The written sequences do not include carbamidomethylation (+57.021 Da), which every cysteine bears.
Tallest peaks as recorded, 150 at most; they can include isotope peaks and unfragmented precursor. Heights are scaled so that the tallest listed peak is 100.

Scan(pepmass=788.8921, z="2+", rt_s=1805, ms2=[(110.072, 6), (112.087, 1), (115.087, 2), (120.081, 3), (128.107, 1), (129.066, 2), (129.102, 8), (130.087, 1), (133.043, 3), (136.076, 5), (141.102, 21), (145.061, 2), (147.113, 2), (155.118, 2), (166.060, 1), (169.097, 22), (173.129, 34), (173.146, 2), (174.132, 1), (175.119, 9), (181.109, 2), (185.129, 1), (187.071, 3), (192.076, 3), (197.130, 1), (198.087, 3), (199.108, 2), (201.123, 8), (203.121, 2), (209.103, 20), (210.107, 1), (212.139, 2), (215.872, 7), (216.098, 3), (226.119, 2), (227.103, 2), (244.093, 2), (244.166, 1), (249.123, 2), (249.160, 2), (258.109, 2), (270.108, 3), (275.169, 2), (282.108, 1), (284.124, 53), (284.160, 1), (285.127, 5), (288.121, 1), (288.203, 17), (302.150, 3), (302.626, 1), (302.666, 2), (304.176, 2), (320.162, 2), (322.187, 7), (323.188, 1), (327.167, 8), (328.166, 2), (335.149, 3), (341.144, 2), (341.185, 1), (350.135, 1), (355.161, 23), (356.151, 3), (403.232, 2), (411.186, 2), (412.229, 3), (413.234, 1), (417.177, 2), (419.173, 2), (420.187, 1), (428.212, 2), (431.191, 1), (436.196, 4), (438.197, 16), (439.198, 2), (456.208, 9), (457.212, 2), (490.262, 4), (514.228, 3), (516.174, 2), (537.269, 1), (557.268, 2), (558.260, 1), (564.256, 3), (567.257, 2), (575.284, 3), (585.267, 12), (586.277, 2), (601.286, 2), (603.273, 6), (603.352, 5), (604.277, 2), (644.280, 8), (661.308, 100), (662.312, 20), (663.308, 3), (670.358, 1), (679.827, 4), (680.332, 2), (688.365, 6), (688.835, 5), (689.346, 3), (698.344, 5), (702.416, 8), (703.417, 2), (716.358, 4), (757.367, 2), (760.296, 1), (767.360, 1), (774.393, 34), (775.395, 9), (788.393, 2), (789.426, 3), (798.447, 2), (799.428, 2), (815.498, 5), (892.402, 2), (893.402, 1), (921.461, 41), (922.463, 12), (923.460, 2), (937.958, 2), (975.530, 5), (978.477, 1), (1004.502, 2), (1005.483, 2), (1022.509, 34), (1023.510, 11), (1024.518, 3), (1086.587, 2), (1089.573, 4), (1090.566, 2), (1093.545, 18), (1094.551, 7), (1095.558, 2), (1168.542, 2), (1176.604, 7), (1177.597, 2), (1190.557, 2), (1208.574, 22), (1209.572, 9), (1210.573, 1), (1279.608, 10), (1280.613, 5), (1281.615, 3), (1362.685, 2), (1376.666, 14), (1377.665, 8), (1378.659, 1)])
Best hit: TVPADATFLPQTCR
Estimated confidence: firm
Runners-up: none in contention
Modifications: only the fixed ones
Chemical formula: C68H109N19O22S
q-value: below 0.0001
Species: Echinococcus multilocularis
Order not fixed by the main ion series: T1-V2
Peaks accounted for: 112.09 -> imm. R-NH3, 120.08 -> imm. F, 133.04 -> imm. C(cam), 141.10 -> internal PA-CO, 169.10 -> internal PA, 173.13 -> a2+, 174.13 -> a2+ isotope, 175.12 -> y1+, 187.07 -> internal AD, 197.13 -> internal VP, 201.12 -> b2+, 226.12 -> internal PQ, 249.12 -> internal TF, 258.11 -> internal ADA, 270.11 -> internal DAT-H2O, 284.12 -> internal PAD, 285.13 -> internal PAD isotope, 288.12 -> internal DAT, 302.15 -> internal ATF-H2O, 320.16 -> internal ATF, 327.17 -> internal PQT, 335.15 -> y2+, 355.16 -> internal PADA, 419.17 -> y3-NH3+, 436.20 -> y3+, 456.21 -> internal PADAT, 457.21 -> internal PADAT isotope, 537.27 -> b6-H2O+, 564.26 -> y4+, 603.27 -> internal PADATF, 604.28 -> internal PADATF isotope, 644.28 -> y5-NH3+, 661.31 -> y5+, 662.31 -> y5+ isotope, 679.83 -> y12-H2O++, 680.33 -> y12-H2O++ isotope, 688.84 -> y12++, 757.37 -> y6-NH3+, 774.39 -> y6+, 775.40 -> y6+ isotope, 921.46 -> y7+, 922.46 -> y7+ isotope, 923.46 -> y7+ 2nd isotope, 1004.50 -> y8-H2O+, 1005.48 -> y8-NH3+, 1022.51 -> y8+, 1023.51 -> y8+ isotope, 1024.52 -> y8+ 2nd isotope, 1093.55 -> y9+, 1094.55 -> y9+ isotope, 1095.56 -> y9+ 2nd isotope, 1190.56 -> y10-H2O+, 1208.57 -> y10+, 1209.57 -> y10+ isotope, 1210.57 -> y10+ 2nd isotope, 1279.61 -> y11+, 1280.61 -> y11+ isotope, 1281.62 -> y11+ 2nd isotope, 1376.67 -> y12+, 1377.67 -> y12+ isotope, 1378.66 -> y12+ 2nd isotope

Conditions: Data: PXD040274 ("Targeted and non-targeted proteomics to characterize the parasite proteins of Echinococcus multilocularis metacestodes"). Taxon: Echinococcus multilocularis. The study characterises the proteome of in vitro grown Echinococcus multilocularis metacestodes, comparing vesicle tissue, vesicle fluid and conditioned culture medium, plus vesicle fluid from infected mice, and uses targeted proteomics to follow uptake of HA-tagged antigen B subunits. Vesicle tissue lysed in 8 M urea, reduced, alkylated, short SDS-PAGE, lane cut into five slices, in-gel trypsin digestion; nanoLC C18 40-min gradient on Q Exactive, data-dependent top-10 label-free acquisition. Recorded for this sample: material: metacestode vesicle tissue; method: nanoLC C18, Q Exactive, data-dependent label-free. For digestion, trypsin was used. Ion dissociation was performed by HCD.